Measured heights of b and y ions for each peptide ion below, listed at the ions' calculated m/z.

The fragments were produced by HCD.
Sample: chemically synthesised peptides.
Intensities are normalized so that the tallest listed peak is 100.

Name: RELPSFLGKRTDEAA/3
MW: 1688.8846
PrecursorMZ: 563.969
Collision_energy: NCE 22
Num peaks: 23
161.092 34 y2
248.648 4 b4++
290.135 26 y3
292.164 4 b5++
365.698 20 b6++
395.706 5 y7++
399.235 10 b3
422.240 23 b7++
424.217 21 y8++
450.751 10 b8++
480.759 49 y9++
506.209 5 y5
583.320 40 b5
662.310 13 y6
700.886 76 b12++
730.388 100 b6
765.407 55 b13++
767.399 6 y14++
790.405 6 y7
800.926 60 b14++
843.472 9 b7
847.427 53 y8
960.511 7 y9

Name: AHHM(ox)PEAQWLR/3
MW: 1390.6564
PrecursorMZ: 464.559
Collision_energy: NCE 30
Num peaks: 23
173.585 1 b3++
175.119 32 y1
209.103 24 b2
237.645 1 y3++
247.102 19 b4++
288.203 19 y2
295.629 5 b5++
346.162 91 b3
360.150 48 b6++
395.669 18 b7++
450.240 12 y7++
459.698 7 b8++
474.282 72 y3
493.198 51 b4
523.758 1 y8++
592.287 3 y9++
602.341 57 y4
673.378 100 y5
719.293 7 b6
790.330 6 b7
802.421 17 y6
899.473 26 y7
918.389 3 b8

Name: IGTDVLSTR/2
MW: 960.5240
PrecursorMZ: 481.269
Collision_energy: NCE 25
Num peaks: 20
171.113 46 b2
175.119 4 y1
238.645 1 y4++
272.160 16 b3
276.167 7 y2
288.179 2 y5++
345.693 1 y6++
363.199 51 y3
387.187 16 b4
396.217 21 y7++
424.727 3 y8++
476.283 100 y4
486.256 16 b5
575.351 39 y5
599.340 3 b6
686.372 1 b7
690.378 33 y6
787.420 1 b8
791.426 36 y7
848.447 81 y8

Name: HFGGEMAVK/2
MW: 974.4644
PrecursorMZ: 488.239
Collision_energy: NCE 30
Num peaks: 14
147.113 82 y1
246.181 31 y2
285.135 85 b2
317.218 14 y3
365.652 4 b7++
399.178 2 b4
448.259 18 y4
528.220 27 b5
634.323 7 y6
659.261 46 b6
691.344 100 y7
730.298 92 b7
829.366 24 b8
838.413 89 y8

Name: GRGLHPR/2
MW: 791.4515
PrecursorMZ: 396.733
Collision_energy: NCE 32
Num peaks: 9
175.119 68 y1
214.130 13 b2
272.172 57 y2
368.222 9 y6++
384.235 14 b4
409.231 32 y3
521.294 100 b5
579.336 65 y5
618.347 15 b6

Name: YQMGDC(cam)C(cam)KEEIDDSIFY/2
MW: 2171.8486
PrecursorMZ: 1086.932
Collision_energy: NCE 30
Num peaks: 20
182.081 14 y1
292.129 100 b2
329.150 58 y2
423.170 9 b3
586.712 3 b9++
595.218 7 b5
651.233 10 b10++
707.775 5 b11++
755.249 3 b6
765.289 6 b12++
822.802 6 b13++
866.318 6 b14++
915.279 6 b7
1043.374 4 b8
1172.417 8 b9
1301.459 19 b10
1414.544 9 b11
1529.571 3 b12
1644.597 3 b13
1731.630 3 b14